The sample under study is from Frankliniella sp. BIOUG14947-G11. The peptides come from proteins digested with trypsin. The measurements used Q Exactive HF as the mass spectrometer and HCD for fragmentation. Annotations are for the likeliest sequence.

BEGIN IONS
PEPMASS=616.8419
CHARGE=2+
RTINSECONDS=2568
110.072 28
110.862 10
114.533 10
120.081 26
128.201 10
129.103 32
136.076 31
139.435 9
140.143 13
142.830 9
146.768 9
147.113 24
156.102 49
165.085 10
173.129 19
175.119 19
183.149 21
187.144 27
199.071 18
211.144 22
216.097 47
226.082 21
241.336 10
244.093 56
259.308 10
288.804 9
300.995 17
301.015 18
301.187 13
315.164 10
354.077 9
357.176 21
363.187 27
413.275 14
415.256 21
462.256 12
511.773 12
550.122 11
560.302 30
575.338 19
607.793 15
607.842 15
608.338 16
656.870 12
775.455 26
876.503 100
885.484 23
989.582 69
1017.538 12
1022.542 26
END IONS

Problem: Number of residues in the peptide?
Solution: It contains 10 residues.

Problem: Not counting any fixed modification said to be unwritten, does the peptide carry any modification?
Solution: Yes. Modification entry: lactylation on K5.

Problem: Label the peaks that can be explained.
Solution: {"147.11": "y1", "363.19": "y3", "462.26": "y4", "575.34": "y5", "775.46": "y6", "876.50": "y7", "989.58": "y8", "244.09": "b2", "357.18": "b3", "129.10": "y1-H2O", "226.08": "b2-H2O", "216.10": "a2", "413.28": "internal K[Lactyl]LV", "415.26": "internal ITK[Lactyl]"}

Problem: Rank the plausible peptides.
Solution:
1) NEITK[Lactyl]LVTDK	strong

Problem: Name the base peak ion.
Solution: The peak at m/z 876.503 is y7: the last 7 residues (TKLVTDK), charge 1+.

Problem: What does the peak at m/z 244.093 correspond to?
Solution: The peak at m/z 244.093 comes from b2, that is, the first 2 residues (NE), charge 1+.

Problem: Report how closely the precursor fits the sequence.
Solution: The mass error is +2.6 ppm, as the calculated m/z is 616.8403.

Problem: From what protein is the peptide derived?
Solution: V-type proton ATPase subunit C (LOC113205702, A0A6J1S990, Frankliniella occidentalis), residues 278 to 287 (not unique: other genes encoding it, 1).